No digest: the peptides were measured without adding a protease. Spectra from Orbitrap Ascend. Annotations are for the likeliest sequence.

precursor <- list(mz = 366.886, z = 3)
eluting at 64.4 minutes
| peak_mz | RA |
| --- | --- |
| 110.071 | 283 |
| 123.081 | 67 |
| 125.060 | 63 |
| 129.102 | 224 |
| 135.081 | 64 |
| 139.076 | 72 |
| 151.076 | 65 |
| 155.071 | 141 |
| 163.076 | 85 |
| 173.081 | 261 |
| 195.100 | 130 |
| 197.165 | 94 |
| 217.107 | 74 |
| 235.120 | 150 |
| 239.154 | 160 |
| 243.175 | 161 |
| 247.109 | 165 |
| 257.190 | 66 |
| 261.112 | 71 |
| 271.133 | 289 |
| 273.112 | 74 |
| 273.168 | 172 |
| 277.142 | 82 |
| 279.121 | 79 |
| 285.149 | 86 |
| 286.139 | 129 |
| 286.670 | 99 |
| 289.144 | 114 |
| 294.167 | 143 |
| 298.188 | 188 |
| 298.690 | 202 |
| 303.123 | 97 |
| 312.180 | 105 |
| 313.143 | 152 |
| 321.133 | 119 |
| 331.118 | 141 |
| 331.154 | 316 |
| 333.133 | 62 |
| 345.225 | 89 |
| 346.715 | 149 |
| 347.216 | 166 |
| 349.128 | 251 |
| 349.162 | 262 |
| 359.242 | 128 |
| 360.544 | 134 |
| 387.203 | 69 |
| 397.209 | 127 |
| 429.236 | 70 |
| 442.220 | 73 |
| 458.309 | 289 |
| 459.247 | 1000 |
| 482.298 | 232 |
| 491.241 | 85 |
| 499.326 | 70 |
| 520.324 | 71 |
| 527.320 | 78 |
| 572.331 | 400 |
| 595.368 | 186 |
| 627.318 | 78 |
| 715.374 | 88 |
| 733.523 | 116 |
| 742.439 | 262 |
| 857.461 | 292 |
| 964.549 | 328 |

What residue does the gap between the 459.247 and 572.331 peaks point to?
For a gap of 113.084, the match is leucine or isoleucine (L/I), with residue mass 113.084.

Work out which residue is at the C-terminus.
The residue is phenylalanine (F).

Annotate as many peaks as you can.
ion	m/z
y3+	459.25
y4+	572.33
y4++	286.67
y6+	742.44
y7+	857.46
y7++	429.24
b5+	527.32
y3-NH3+	442.22
b4-NH3+	397.21
a5+	499.33
internal-LDG	286.14
immonium H	110.07

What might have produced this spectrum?
#1 KLDGLIHRF 0.99

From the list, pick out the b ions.
b5.